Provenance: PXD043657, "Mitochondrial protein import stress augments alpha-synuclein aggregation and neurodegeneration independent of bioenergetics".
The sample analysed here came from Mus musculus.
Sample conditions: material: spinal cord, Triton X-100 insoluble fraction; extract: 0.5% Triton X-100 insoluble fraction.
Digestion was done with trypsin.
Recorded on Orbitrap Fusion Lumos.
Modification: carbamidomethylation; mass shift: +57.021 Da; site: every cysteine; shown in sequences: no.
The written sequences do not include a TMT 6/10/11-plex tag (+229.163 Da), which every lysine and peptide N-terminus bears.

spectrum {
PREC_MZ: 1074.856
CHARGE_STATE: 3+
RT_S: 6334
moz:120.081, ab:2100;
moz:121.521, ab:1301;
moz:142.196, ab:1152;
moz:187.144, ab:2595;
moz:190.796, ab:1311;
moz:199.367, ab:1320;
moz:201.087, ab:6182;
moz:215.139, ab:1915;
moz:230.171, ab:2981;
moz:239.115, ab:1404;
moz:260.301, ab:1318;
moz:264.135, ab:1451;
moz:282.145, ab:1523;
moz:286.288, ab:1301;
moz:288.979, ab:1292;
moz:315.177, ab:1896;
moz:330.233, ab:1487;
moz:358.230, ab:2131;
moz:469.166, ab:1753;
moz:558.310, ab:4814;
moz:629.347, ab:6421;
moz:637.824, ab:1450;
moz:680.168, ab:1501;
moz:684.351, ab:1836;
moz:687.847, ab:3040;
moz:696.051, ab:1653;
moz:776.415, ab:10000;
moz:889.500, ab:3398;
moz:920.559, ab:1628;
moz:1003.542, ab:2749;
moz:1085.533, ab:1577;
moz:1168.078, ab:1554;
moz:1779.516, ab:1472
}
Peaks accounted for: 358.230: b1 +Q | 558.310: b3 +AE | 629.347: b4 +A | 776.415: b5 +F | 889.500: b6 +L | 1003.542: b7 +N | 1168.078: b18++ | 201.087: y2-H2O | 330.233: a1 | 187.144: int(TL-CO) | 215.139: int(TL) | 239.115: int(HT) | 120.081: imm F | 230.171: intact tag
Candidate sequences:
#1 QAEAFLNNQEYVLAHTEM(ox)PTTLEGAEA | 80%
#2 QAEAFLNNQEYVLAHTEMP(ox)TTLEGAEA | 5%
Observed mass: 3221.546 Da